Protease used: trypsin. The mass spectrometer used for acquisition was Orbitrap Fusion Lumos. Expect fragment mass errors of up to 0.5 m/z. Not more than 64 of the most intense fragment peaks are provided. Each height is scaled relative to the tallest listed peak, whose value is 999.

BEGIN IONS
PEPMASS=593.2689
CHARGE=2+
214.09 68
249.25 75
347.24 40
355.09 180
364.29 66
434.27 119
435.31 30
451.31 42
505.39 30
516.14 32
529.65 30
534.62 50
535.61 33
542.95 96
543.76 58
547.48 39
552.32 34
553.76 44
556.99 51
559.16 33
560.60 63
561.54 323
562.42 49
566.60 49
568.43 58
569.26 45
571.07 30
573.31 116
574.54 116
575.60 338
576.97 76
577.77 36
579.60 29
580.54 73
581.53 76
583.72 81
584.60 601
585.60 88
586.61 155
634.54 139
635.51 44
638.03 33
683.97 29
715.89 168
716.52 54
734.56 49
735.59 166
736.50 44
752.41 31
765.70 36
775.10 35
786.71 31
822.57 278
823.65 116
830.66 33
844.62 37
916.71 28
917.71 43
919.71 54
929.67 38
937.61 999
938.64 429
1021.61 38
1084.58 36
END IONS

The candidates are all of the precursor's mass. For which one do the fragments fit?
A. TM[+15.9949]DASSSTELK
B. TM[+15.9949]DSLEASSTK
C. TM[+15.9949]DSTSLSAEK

C, peptide TM[+15.9949]DSTSLSAEK.

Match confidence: confident, 99%
Ions assigned:
| m/z | ion |
|---|---|
| 249.25 | b2 |
| 364.29 | b3 |
| 434.27 | y4 |
| 435.31 | y4 M+1 |
| 451.31 | b4 |
| 542.95 | y10(2+) |
| 547.48 | y5 |
| 552.32 | b5 |
| 584.60 | parent-H2O(2+) |
| 634.54 | y6 |
| 635.51 | y6 M+1 |
| 735.59 | y7 |
| 736.50 | y7 M+1 |
| 752.41 | b7 |
| 822.57 | y8 |
| 823.65 | y8 M+1 |
| 937.61 | y9 |
| 938.64 | y9 M+1 |
| 1021.61 | b10-H2O |
| 1084.58 | y10 |